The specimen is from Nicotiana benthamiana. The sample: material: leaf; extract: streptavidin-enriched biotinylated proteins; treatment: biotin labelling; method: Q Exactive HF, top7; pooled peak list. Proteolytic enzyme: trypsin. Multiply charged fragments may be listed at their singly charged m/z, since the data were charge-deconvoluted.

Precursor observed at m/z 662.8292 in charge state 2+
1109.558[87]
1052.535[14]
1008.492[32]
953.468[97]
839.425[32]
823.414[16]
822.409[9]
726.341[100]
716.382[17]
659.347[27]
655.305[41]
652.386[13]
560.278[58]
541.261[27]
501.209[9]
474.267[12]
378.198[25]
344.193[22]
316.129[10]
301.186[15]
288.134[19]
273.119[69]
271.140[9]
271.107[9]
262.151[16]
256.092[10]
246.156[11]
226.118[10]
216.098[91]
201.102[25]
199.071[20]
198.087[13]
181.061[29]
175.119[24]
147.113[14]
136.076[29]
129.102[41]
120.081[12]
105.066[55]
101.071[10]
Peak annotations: y1 at 147.113, y4 at 378.198, y5 at 541.261, y6 at 655.305, y7 at 726.341, y8 at 839.425, y9 at 953.468, y10 at 1052.535, y11 at 1109.558, b2 at 216.098, b3 at 273.119, y1-H2O at 129.102, b2-H2O at 198.087, b2-NH3 at 199.071, b3-NH3 at 256.092, int. GVN at 271.140, immonium Q at 101.071, immonium Y at 136.076
Proposed sequence: SQGVNIANYGSSK
Confidence: 0.99
Mass error: +1.5 ppm
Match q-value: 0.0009
Order not fixed by the main ion series: S1-Q2, G10-S12